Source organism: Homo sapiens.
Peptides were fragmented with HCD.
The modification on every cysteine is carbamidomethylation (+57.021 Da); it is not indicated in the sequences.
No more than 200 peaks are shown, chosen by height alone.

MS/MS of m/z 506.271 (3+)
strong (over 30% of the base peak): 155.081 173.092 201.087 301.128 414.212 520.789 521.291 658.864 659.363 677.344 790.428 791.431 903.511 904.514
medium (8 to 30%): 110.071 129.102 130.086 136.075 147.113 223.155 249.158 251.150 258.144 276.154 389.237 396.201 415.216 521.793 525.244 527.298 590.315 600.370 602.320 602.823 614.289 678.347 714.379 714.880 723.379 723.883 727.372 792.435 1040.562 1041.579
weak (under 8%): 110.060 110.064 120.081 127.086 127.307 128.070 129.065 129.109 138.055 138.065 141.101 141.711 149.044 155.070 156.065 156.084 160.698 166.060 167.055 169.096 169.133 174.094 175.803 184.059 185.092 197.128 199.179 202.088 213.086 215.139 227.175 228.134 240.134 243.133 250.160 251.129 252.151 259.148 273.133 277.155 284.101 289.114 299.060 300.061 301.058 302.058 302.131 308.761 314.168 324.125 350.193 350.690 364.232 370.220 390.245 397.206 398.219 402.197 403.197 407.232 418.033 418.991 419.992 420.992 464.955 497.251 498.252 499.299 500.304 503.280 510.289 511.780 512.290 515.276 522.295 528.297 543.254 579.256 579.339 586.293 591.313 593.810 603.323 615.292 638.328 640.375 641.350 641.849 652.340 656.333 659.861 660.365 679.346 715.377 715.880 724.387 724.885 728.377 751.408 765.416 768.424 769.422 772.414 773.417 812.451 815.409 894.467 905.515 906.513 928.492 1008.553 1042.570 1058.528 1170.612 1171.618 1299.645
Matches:
#1 AELYHIISSNLEK (0.99)
Formula: C68H109N17O22
Calculated mass: 1515.7933 Da
Matched intensity: 83%
Protein match: Proteasome activator complex subunit 2 (PSME2, Q9UL46)
Position in protein: 214-226
Protein's organism: Homo sapiens
Precursor neutral mass: 1515.791 Da
Order not fixed by the main ion series: none
Marked peaks:
- 110.07: immonium H
- 129.10: y1-H2O
- 130.09: y1-NH3
- 136.08: immonium Y
- 147.11: y1
- 173.09: a2
- 174.09: a2 isotope
- 199.18: internal-II-CO
- 201.09: b2
- 202.09: b2 isotope
- 215.14: internal-EL-CO
- 223.16: internal-HI-CO
- 227.18: internal-II
- 228.13: internal-NL
- 243.13: internal-EL
- 249.16: internal-LY-CO
- 250.16: internal-LY-CO isotope
- 251.15: internal-HI
- 252.15: internal-HI isotope
- 258.14: y2-H2O
- 259.15: y2-H2O isotope
- 273.13: internal-YH-CO
- 276.15: y2
- 277.16: internal-LY
- 289.11: internal-SSN
- 301.13: internal-YH
- 302.13: internal-YH isotope
- 314.17: b3
- 364.23: internal-HII
- 389.24: y3
- 402.20: internal-ISSN
- 403.20: internal-ISSN isotope
- 414.21: internal-LYH
- 415.22: internal-LYH isotope
- 503.28: y4
- 511.78: y9-H2O++
- 520.79: y9++
- 521.29: y9++ isotope
- 521.79: y9++ 2nd isotope
- 522.30: y9++ 3rd isotope
- 527.30: internal-LYHI
- 528.30: internal-LYHI isotope
- 543.25: internal-ELYH
- 586.29: a5
- 590.32: y5
- 591.31: y5 isotope
- 593.81: y10-NH3++
- 602.32: y10++
- 602.82: y10++ isotope
- 603.32: y10++ 2nd isotope
- 614.29: b5
- 615.29: b5 isotope
- 658.86: y11++
- 659.36: y11++ isotope
- 659.86: y11++ 2nd isotope
- 660.37: y11++ 3rd isotope
- 677.34: y6
- 678.35: y6 isotope
- 679.35: y6 2nd isotope
- 714.38: y12-H2O++
- 714.88: y12-H2O++ isotope
- 715.38: y12-H2O++ 2nd isotope
- 715.88: y12-H2O++ 3rd isotope
- 723.38: y12++
- 723.88: y12++ isotope
- 724.39: y12++ 2nd isotope
- 724.89: y12++ 3rd isotope
- 727.37: b6
- 728.38: b6 isotope
- 772.41: y7-H2O
- 773.42: y7-H2O isotope
- 790.43: y7
- 791.43: y7 isotope
- 792.44: y7 2nd isotope
- 903.51: y8
- 904.51: y8 isotope
- 905.52: y8 2nd isotope
- 906.51: y8 3rd isotope
- 1040.56: y9